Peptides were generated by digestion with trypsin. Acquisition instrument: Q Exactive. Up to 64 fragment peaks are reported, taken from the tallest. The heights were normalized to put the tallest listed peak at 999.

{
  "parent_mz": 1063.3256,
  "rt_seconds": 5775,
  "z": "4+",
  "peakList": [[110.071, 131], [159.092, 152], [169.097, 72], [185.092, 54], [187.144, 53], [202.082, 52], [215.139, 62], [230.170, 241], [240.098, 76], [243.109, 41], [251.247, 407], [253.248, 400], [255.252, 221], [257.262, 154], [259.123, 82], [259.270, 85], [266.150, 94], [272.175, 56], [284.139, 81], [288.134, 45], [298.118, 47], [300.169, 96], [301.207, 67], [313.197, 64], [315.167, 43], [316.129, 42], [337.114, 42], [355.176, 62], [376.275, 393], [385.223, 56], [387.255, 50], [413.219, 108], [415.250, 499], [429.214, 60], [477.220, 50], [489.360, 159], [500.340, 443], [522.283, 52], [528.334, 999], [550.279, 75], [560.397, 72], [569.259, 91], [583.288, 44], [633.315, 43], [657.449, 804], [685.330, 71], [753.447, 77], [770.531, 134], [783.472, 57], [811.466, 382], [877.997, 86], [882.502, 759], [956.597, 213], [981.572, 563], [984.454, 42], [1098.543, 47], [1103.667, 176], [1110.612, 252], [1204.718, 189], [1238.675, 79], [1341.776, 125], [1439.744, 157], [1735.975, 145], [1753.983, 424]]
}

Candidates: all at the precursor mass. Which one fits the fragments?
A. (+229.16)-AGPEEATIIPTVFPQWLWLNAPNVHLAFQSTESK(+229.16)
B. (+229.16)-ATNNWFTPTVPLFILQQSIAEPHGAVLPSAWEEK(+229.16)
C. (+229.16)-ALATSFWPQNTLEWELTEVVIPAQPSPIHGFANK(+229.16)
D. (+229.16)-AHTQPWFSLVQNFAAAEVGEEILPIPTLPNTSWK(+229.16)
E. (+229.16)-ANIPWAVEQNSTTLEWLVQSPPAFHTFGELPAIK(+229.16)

Option: E; peptide: (+229.16)-ANIPWAVEQNSTTLEWLVQSPPAFHTFGELPAIK(+229.16). b and y ion matches: 2 for A, 2 for B, 2 for C, 2 for D and 19 for E.

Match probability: 99%
Annotation:
- 376.275: y1
- 489.360: y2
- 560.397: y3
- 657.449: y4
- 770.531: y5
- 956.597: y7
- 1103.667: y8
- 1204.718: y9
- 1341.776: y10
- 1753.983: y14
- 301.207: b1
- 415.250: b2
- 528.334: b3
- 811.466: b5
- 882.502: b6
- 981.572: b7
- 1110.612: b8
- 1238.675: b9
- 1439.744: b11
- 1735.975: y14-18
- 387.255: a2
- 500.340: a3
- 783.472: a5
- 169.097: internal-PA
- 185.092: internal-SP
- 187.144: internal-TL-28
- 202.082: internal-NS
- 215.139: internal-TL
- 243.109: internal-QN
- 266.150: internal-PPA
- 272.175: internal-WL-28
- 284.139: internal-PW
- 288.134: internal-EW-28
- 298.118: internal-EW-18
- 300.169: internal-WL
- 315.167: internal-VQS
- 316.129: internal-EW
- 355.176: internal-PWA
- 413.219: internal-PPAF
- 429.214: internal-LEW
- 550.279: internal-PPAFH
- 583.288: internal-PWAVE
- 110.071: imm(H)
- 159.092: imm(W)
- 230.170: intact tag